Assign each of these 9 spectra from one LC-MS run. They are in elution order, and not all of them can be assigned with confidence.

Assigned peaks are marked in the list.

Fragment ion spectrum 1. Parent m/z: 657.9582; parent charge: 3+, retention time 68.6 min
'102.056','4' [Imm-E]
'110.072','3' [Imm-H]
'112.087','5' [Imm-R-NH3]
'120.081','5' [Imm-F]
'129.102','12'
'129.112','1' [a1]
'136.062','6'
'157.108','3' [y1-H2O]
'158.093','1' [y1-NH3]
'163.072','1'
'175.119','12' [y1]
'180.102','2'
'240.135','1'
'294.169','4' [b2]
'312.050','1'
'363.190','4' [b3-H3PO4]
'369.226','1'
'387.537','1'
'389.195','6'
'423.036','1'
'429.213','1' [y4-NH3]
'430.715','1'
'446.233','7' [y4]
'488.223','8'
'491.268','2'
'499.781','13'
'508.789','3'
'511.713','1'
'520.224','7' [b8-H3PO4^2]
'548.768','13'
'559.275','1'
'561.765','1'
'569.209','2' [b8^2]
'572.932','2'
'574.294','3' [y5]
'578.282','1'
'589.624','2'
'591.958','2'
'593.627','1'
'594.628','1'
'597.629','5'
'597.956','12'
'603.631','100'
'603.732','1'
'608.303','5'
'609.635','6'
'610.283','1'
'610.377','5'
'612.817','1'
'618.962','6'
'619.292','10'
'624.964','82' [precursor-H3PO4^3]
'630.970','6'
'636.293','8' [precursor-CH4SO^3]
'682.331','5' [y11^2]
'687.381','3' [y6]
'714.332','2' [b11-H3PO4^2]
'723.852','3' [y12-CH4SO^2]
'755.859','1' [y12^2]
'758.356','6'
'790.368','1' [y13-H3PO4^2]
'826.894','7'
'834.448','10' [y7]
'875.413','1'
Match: RHS[Phospho]M[Oxidation]REEDFIQPSSR with an M+1 precursor
Estimated probability: 0.99

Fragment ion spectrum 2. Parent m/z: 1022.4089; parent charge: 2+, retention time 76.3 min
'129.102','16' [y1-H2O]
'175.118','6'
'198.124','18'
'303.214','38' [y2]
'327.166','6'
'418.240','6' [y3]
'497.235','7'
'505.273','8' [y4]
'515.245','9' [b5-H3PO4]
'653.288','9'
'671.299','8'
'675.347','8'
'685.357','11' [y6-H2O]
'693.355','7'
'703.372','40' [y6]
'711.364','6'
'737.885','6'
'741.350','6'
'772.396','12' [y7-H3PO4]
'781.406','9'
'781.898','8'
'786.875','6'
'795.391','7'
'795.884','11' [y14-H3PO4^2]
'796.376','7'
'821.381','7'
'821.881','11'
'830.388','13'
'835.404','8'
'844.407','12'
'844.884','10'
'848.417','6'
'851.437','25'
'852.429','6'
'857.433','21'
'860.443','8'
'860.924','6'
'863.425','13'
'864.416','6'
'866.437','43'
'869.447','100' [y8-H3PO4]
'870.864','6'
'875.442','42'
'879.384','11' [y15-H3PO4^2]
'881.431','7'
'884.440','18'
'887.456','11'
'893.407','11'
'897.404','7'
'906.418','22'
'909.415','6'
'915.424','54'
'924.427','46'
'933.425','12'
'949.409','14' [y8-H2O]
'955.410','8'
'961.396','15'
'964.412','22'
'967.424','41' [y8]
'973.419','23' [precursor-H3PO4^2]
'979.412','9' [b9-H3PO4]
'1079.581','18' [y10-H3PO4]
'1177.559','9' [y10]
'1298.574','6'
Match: TSS[Phospho]KES[Phospho]SPIPS[Phospho]PTSDRK
Estimated probability: 0.30
Could also be: TSS[Phospho]KESS[Phospho]PIPS[Phospho]PTSDRK - 0.25; T[Phospho]SSKES[Phospho]SPIPS[Phospho]PTSDRK - 0.15; T[Phospho]SSKESS[Phospho]PIPS[Phospho]PTSDRK - 0.10
Too few site-determining ions to place the modification firmly.

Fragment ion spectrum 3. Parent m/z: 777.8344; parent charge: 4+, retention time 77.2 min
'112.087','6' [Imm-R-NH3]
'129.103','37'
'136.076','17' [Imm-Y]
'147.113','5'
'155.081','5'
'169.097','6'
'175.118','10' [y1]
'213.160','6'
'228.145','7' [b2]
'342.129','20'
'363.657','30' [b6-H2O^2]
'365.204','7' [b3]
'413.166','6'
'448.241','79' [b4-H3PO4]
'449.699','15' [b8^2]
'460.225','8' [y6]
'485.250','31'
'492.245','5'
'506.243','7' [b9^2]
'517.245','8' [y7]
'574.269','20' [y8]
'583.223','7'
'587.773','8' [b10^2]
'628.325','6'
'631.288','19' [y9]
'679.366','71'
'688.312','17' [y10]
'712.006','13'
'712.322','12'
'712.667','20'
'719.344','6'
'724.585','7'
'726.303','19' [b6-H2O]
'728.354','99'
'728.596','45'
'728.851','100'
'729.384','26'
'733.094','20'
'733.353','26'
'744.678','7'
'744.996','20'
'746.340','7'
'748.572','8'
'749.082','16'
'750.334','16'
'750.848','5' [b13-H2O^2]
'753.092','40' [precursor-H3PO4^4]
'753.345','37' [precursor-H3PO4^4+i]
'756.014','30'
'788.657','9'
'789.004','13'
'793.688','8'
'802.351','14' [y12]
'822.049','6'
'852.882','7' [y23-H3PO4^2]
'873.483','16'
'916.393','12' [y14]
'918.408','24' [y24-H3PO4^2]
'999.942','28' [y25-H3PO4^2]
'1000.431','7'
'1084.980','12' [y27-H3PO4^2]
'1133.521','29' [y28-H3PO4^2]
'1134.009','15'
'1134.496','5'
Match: RAHT[Phospho]PTPGIYMGRPTHS[Phospho]GGGGGGGGGGGGGGGGR with an M+1 precursor
Estimated probability: 0.60
Could also be: RAHT[Phospho]PTPGIYMGRPT[Phospho]HSGGGGGGGGGGGGGGGGR with an M+1 precursor - 0.30
Too few site-determining ions to place the modification firmly.

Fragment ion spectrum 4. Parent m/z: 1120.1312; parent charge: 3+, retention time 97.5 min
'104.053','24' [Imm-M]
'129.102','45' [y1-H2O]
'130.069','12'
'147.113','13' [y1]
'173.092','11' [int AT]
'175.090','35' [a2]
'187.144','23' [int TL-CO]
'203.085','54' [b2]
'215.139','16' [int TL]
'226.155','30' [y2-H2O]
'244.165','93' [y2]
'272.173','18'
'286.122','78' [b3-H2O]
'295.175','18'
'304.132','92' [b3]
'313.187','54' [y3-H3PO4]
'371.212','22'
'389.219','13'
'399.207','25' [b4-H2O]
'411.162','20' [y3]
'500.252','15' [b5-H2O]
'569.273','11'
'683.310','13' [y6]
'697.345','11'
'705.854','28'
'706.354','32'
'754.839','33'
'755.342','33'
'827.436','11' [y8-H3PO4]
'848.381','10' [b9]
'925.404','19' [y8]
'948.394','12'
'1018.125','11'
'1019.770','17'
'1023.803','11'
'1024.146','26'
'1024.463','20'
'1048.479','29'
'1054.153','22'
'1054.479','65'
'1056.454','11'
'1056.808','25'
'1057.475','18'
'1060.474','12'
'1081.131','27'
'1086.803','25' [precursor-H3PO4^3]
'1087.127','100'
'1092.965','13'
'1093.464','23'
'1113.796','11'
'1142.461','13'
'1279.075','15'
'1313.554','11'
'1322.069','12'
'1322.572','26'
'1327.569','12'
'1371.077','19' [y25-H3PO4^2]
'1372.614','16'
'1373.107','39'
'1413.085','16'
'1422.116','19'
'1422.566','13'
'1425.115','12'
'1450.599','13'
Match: MATLTSGGEKPNKDLES[Phospho]C[Carbamidomethyl]SDDDNQGSKS[Phospho]PK with an M+2 precursor
Estimated probability: 0.50
Could also be: MATLTSGGEKPNKDLESC[Carbamidomethyl]S[Phospho]DDDNQGSKS[Phospho]PK with an M+2 precursor - 0.40
Too few site-determining ions to place the modification firmly.

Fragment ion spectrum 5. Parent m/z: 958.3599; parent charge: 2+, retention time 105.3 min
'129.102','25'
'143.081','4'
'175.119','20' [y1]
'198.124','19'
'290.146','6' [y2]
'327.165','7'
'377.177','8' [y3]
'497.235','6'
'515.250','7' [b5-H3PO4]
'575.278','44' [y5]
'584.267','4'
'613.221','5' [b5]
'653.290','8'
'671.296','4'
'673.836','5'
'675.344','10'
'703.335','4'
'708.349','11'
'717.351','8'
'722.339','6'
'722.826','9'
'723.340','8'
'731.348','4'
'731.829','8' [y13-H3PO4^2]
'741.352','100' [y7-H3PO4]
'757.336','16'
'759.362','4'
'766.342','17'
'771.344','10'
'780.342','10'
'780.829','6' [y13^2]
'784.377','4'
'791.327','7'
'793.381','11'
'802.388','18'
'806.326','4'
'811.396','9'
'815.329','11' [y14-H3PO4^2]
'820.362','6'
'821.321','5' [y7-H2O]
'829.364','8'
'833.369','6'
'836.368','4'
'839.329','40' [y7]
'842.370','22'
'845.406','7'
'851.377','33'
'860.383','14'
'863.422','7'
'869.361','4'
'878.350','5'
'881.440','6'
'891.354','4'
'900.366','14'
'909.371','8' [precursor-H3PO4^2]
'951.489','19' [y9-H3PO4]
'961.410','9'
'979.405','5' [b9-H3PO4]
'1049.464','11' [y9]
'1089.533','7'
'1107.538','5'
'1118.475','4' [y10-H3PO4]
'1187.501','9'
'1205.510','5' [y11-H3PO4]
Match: TSS[Phospho]KESS[Phospho]PIPS[Phospho]PTSDR
Estimated probability: 0.60
Could also be: TSS[Phospho]KES[Phospho]SPIPS[Phospho]PTSDR - 0.25; T[Phospho]SSKESS[Phospho]PIPS[Phospho]PTSDR - 0.05
Too few site-determining ions to place the modification firmly.

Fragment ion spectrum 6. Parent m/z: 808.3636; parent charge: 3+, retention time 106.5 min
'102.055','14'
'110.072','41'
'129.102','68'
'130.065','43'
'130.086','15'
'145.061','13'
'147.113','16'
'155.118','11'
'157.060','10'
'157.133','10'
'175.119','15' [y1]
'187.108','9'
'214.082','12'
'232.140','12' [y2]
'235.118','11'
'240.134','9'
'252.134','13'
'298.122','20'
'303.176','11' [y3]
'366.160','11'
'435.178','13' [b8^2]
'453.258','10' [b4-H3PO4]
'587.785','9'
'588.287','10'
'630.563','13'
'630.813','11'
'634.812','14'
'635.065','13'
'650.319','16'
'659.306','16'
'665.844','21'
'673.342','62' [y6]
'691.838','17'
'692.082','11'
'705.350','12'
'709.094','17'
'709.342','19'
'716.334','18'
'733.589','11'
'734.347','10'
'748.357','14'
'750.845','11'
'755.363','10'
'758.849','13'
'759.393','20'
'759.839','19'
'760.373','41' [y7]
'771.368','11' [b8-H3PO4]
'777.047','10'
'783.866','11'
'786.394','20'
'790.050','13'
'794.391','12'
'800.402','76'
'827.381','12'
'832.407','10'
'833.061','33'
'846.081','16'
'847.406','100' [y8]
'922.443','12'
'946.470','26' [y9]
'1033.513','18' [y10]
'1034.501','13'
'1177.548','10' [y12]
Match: RLNS[Phospho]SSGSGSGSSGSSVSSPSWAGR with an M+2 precursor
Estimated probability: 0.30
Could also be: RLNSS[Phospho]SGSGSGSSGSSVSSPSWAGR with an M+2 precursor - 0.20; RLNSSS[Phospho]GSGSGSSGSSVSSPSWAGR with an M+2 precursor - 0.15; RLNSSSGS[Phospho]GSGSSGSSVSSPSWAGR with an M+2 precursor - 0.10
Too few site-determining ions to place the modification firmly.

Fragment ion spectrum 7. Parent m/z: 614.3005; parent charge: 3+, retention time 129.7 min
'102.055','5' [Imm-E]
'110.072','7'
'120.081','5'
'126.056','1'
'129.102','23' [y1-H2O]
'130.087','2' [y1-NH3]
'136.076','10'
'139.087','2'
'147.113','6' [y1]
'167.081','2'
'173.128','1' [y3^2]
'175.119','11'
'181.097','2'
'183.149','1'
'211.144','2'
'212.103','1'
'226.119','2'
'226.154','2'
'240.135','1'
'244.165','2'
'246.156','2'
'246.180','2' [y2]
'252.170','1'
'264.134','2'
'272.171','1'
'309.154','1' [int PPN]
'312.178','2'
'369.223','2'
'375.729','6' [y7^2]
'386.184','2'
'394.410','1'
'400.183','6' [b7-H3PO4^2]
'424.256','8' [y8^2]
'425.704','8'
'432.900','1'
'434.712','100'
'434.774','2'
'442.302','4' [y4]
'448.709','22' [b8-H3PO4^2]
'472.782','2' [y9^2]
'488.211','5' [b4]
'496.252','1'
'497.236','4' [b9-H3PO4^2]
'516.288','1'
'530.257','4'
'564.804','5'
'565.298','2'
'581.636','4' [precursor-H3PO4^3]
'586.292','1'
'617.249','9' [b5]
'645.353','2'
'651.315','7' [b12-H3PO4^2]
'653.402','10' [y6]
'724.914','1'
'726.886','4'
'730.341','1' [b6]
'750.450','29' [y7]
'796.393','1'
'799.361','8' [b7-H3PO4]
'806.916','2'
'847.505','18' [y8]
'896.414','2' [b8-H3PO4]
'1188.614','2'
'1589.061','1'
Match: SREDEIS[Phospho]PPPPNPVVK
Estimated probability: 0.99

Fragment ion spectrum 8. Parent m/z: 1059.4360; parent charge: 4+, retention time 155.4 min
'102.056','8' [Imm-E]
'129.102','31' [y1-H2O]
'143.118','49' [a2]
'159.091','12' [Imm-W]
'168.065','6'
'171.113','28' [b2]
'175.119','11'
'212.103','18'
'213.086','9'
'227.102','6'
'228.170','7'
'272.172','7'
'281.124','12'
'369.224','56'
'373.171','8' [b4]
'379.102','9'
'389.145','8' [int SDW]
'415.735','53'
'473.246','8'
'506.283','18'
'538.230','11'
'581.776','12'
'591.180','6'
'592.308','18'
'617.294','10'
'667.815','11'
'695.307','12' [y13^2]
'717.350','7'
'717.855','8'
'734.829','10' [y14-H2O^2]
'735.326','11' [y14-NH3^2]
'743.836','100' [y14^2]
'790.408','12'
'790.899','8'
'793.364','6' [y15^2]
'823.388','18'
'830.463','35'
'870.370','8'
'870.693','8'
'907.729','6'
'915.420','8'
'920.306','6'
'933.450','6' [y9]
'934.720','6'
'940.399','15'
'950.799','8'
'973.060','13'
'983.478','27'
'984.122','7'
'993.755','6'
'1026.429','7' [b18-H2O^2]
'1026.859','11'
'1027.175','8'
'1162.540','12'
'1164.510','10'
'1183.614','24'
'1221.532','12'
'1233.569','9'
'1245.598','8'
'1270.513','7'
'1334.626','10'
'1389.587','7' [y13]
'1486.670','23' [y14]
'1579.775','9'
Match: AVSDWIDEQEKGSS[Phospho]EQAESDNM[Oxidation]DVPPEDDSKEGAGEQK with an M+2 precursor
Estimated probability: 0.15
Could also be: AVSDWIDEQEKGSSEQAES[Phospho]DNM[Oxidation]DVPPEDDSKEGAGEQK with an M+2 precursor - 0.15; AVSDWIDEQEKGS[Phospho]SEQAESDNM[Oxidation]DVPPEDDSKEGAGEQK with an M+2 precursor - 0.15; AVSDWIDEQEKGS[Phospho]SEQAESDN[Deamidated]M[Oxidation]DVPPEDDSKEGAGEQK with an M+1 precursor - 0.10

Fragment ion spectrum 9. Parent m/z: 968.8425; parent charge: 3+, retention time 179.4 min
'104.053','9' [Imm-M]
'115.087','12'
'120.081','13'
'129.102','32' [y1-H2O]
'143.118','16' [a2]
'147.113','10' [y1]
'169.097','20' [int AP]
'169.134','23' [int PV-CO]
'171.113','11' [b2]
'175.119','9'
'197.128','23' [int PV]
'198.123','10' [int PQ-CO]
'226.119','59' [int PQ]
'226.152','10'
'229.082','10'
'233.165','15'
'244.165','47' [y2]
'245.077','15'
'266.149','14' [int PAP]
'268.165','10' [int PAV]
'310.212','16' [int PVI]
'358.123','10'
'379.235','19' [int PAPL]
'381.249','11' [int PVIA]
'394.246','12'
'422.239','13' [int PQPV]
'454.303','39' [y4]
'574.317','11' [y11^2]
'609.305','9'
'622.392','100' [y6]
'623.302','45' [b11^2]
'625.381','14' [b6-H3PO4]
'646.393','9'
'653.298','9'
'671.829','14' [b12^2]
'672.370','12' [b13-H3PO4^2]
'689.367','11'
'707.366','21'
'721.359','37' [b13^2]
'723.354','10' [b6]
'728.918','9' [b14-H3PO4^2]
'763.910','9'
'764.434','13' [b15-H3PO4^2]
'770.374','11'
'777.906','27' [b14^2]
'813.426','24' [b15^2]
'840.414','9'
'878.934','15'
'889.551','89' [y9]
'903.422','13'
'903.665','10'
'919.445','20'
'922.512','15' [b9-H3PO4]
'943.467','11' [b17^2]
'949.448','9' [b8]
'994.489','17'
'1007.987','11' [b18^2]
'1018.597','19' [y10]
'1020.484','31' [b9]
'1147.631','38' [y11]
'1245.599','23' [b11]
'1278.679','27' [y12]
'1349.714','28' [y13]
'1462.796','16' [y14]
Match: AVTKRS[Phospho]PEAPQPVIAMEEPAVPAPLPK with an M+1 precursor
Estimated probability: 0.80
Could also be: AVT[Phospho]KRSPEAPQPVIAMEEPAVPAPLPK with an M+1 precursor - 0.15
Too few site-determining ions to place the modification firmly.

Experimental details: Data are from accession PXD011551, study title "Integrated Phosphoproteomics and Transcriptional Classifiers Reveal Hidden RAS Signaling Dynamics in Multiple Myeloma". Sample from Homo sapiens. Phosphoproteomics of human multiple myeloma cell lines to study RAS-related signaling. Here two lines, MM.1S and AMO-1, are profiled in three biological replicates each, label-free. The sample: health: multiple myeloma; strain: MM.1S; extract: phosphopeptide enrichment (Fe3+-IMAC). Digestion was done with trypsin. The spectra come from Q Exactive Plus, and fragmentation was by HCD.